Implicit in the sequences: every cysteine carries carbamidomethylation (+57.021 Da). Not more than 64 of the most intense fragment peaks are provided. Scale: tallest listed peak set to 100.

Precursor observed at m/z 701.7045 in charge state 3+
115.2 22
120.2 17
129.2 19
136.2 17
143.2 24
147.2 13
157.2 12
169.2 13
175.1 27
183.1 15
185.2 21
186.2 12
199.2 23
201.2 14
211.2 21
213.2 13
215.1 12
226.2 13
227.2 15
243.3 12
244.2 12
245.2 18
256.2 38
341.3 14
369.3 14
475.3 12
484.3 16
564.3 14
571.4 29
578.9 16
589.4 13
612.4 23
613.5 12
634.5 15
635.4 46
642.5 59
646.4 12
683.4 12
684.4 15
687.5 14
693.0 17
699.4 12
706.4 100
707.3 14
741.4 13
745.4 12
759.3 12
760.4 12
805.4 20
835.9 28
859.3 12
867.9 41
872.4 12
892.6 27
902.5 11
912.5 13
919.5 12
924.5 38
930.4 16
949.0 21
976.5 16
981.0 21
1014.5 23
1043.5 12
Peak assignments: [(175.1, "y1 +R"), (564.3, "y4 +M[+15.9949]LE"), (635.4, "y5 +A"), (706.4, "y6 +A"), (805.4, "y7 +V"), (919.5, "y8 +N"), (976.5, "y9 +G"), (867.9, "y15++"), (924.5, "y16++ +I"), (981.0, "y17++ +L"), (143.2, "b2 +AA"), (256.2, "b3 +L"), (369.3, "b4 +I"), (612.4, "b6 +SR"), (1014.5, "b9 +PW[+3.9949]D"), (699.4, "b13++"), (341.3, "a4"), (613.5, "b6 isotope"), (707.3, "y6 isotope")]
Possible identities:
#1 AALISRPW[+3.9949]DLGNVAAM[+15.9949]LER - highly likely
Modified residues: oxidation to kynurenine on W8 and oxidation on M16 | Elemental formula: C91H151N27O28S | Precursor mass error: -1.2 ppm | Cleavages seen: 12 of 18 | Measured neutral mass: 2102.092 Da | Residues the ladder does not order: S5-R6, P7-D9, M16-E18

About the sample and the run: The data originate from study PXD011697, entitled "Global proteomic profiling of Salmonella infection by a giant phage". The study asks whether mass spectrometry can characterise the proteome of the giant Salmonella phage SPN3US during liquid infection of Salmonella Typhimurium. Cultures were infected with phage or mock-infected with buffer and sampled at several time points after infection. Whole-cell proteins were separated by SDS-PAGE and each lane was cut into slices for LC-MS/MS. Experimental condition: organism: Salmonella enterica serovar Typhimurium; material: cells; medium: M9CA medium with glucose. Proteolysis was carried out with trypsin. The measurements were made on Orbitrap Fusion Lumos. The fragment scans are low resolution (about ±0.5 m/z).